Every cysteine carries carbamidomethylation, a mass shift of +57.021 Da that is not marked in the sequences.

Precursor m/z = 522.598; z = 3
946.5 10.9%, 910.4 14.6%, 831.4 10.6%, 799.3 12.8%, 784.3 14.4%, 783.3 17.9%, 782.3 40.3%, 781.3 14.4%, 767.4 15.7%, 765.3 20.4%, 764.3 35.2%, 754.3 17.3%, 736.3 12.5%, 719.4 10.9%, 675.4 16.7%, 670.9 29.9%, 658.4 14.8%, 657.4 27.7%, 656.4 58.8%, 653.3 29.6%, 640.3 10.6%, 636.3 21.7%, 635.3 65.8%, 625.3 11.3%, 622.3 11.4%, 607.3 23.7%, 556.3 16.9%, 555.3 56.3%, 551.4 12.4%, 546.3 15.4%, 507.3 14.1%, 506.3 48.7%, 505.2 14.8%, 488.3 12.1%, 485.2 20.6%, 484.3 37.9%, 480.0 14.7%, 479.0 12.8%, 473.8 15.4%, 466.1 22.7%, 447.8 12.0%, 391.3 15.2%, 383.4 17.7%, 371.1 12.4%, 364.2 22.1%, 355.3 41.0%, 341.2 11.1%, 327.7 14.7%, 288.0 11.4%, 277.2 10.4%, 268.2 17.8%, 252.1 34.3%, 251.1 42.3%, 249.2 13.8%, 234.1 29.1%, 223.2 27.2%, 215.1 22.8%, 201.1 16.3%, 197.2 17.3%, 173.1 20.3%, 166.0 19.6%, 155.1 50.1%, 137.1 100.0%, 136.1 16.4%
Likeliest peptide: ELR(+10)DEEQTAESIK(+8)
Reliability: 99%
Theoretical neutral mass: 1564.7699 Da
Backbone bonds with an ion: 8 of 12
Precursor neutral mass: 1564.772 Da
Peak identities:
137.1 y1-H2O
155.1 y1
215.1 a2
251.1 y2-NH3
268.2 y2
355.3 y3
484.3 y4
506.3 b8(2+) or b4-H2O
555.3 y5
556.3 y5 isotope
625.3 a5
635.3 b5-H2O
653.3 b5
656.4 y6
657.4 y6 isotope
767.4 y7-NH3
782.3 b6
783.3 b6 isotope
910.4 b7

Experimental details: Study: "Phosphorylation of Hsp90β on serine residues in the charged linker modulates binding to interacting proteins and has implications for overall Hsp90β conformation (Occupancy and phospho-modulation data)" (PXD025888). Biological source: Homo sapiens. Note that the instrument was Orbitrap Fusion. Fragments were measured at unit resolution, so match them within 0.5 m/z.